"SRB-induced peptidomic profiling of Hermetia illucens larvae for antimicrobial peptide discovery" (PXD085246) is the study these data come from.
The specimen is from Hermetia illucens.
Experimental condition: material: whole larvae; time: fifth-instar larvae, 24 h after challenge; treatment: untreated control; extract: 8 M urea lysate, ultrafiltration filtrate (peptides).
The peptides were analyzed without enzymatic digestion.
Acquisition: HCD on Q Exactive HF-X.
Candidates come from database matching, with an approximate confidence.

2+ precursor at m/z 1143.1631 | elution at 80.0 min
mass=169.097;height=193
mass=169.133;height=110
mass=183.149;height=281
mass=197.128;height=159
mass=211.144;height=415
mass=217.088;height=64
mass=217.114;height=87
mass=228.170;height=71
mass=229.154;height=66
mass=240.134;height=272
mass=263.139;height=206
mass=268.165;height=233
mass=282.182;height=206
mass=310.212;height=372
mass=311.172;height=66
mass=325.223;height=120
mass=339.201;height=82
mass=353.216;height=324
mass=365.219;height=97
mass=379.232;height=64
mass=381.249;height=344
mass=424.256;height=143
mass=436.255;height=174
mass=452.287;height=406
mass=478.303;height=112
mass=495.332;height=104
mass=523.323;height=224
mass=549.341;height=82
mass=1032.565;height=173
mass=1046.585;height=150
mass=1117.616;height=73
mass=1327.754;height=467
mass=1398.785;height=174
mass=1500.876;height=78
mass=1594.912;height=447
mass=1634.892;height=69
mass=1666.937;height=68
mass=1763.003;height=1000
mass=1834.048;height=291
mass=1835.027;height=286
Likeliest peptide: AAPLVAPAPVAPIAPFARAVAAPF
Estimated confidence: 0.90
Modifications: none | Chemical formula: C111H173N27O25 | Calculated monoisotopic mass: 2284.3096 Da | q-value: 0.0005 | Species: Hermetia illucens | Observed mass: 2284.312 Da | Residues whose order the peaks leave open: A1-P3, P7-A8, P9-V10, P12-I13, P15-A22, P23-F24
Peak identities:
internal AP: 169.097
internal PV-CO: 169.133
internal PL-CO: 183.149
internal PV: 197.128
internal PL: 211.144
b(3): 240.134
y(2): 263.139
internal VAP: 268.165
internal APL: 282.182
internal PLV: 310.212
a(4): 325.223
internal VAPA: 339.201
b(4): 353.216
internal PAPV: 365.219
internal PIAP: 379.232
internal APLV: 381.249
internal PAPVA: 436.255
b(5): 452.287
internal PLVAP: 478.303
a(6): 495.332
b(6): 523.323
internal PLVAPA: 549.341
y(10): 1046.585
y(11): 1117.616
y(13): 1327.754
y(14): 1398.785
y(16): 1594.912
y(18): 1763.003
y(19): 1834.048